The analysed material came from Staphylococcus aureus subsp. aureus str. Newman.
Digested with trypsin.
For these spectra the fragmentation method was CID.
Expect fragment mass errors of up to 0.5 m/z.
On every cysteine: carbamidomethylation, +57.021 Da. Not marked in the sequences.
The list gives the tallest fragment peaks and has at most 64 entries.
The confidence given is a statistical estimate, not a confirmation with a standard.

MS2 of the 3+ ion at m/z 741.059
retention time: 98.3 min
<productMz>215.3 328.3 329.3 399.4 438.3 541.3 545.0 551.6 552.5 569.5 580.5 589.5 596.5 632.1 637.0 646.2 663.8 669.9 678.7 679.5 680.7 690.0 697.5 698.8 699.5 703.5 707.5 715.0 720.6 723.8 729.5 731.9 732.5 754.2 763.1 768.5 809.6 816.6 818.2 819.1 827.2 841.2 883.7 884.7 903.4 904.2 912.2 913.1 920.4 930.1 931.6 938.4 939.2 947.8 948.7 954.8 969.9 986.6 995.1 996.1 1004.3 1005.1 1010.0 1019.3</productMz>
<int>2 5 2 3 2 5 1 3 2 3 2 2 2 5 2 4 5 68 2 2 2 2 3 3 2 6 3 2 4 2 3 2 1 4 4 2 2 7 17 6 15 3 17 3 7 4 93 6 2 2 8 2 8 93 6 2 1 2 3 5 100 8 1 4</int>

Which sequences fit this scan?
- TLLAGLQQNHTLDFQEQVR[Label:13C(6)15N(4)], probability 99%

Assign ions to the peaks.
1004.3 = y17 2+, 912.2 = y15 2+, 947.8 = y16 2+, 669.9 = y17 3+, 818.2 = y13-H2O 2+, 883.7 = y14 2+, 827.2 = y13 2+, 931.6 = y7, 816.6 = y6, 703.5 = b13 2+, 541.3 = y4, 328.3 = b3, 1019.3 = b18 2+, 763.1 = y12 2+, 646.2 = b12 2+, 698.8 = y11 2+, 697.5 = b7, 569.5 = b6, 841.2 = b15 2+, 399.4 = b4, 215.3 = b2

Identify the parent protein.
Uncharacterized protein SAV0968 (SAV0968, Q99VC2), residues 43 to 61.

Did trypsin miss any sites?
No site was missed.